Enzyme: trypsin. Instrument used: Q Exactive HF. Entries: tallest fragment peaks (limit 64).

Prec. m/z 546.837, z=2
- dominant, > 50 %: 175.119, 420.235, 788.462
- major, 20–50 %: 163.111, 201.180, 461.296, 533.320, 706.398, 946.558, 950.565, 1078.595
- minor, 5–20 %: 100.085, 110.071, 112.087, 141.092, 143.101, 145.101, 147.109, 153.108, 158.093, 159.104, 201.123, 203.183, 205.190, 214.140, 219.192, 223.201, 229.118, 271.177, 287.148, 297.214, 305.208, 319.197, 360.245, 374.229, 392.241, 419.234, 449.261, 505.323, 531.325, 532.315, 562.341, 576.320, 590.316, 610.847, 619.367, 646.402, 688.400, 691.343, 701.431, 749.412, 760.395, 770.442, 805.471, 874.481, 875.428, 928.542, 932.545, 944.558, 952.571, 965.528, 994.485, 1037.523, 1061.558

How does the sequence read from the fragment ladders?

The precursor has m/z 546.837 and charge 2+, which gives a neutral mass of 1091.659 Da.

We read the y series from the C-terminus, starting from water plus a proton (19.018):
y1 175.119: +156.101 = R
y? 531.325: +356.206 = a stretch of undetermined residues
y? 701.431: +170.106 = a gap, perhaps A + V, or G + L/I
Difference between MH+ and the last y ion: 391.24 = S with the terminal +304.21

b ladder, read from the N-terminal end, beginning with a proton (1.007):
b1 392.241: +391.234 = S with the terminal +304.21
b2 449.261: +57.020 = G
b3 562.341: +113.080 = L/I
b4 619.367: +57.026 = G
b5 706.398: +87.031 = S
b6 805.471: +99.073 = V
Going from the last b ion to the whole peptide (MH+ minus water): 269.19 = a gap, perhaps L/I + R

Given the precursor mass, the b ion at 805.471 and the y ion at 175.119 break bonds that are 113.08 apart: L/I

The match is [iTRAQ8plex]-SGLGSVLR (calculated mass 1091.661 Da). These steps cannot tell L from I.

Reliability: almost certain
Fragment annotation:
y1: 175.12
y5: 531.33
y7: 701.43
b1: 392.24
b2: 449.26
b3: 562.34
b4: 619.37
b5: 706.40
b6: 805.47
y1-NH3: 158.09
y2-NH3: 271.18
b5-H2O: 688.40
imm(R-NH3): 112.09
whole tag: 305.21